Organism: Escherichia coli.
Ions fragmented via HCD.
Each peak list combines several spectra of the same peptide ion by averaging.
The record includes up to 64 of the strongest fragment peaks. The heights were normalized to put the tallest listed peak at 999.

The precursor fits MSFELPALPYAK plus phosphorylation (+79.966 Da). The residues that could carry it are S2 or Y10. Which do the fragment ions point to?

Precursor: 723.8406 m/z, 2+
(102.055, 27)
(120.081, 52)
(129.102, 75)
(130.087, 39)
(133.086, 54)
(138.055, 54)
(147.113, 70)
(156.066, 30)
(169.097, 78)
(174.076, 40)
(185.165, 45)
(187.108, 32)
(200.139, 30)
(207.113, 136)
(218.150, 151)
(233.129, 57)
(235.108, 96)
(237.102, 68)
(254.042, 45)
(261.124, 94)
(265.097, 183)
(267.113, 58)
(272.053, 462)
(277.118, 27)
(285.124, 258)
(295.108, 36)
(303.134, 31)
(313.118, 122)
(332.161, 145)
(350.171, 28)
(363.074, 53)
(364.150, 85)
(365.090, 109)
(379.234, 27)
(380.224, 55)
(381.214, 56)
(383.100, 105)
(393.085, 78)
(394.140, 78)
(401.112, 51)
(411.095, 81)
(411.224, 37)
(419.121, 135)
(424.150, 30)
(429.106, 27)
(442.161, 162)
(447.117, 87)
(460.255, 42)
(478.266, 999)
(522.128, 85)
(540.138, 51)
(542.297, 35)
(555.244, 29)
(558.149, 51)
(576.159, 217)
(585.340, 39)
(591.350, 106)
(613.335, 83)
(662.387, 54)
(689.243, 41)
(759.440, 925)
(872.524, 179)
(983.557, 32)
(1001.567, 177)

Localization to S2 is in line with y4 at 478.266, y7 at 759.440 and y8 at 872.524; localization to Y10 is not. The modification sits at S2, so the peptide is MS(ph)FELPALPYAK.

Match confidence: very high
Labelled peaks: 102.055 immonium E, 120.081 immonium F, 129.102 y1-H2O, 130.087 y1-NH3, 147.113 y1, 169.097 PA internal, 200.139 y2-H2O, 207.113 YA-CO internal, 218.150 y2, 233.129 PY-CO internal, 235.108 YA internal, 261.124 PY internal, 277.118 FE internal, 332.161 PYA internal, 379.234 PALP internal, 380.224 y7++, 381.214 y3, 411.224 ELPA internal, 460.255 y4-H2O, 478.266 y4, 542.297 PALPY internal, 591.350 y5, 613.335 PALPYA internal, 662.387 y6, 759.440 y7, 872.524 y8, 983.557 y9-H2O, 1001.567 y9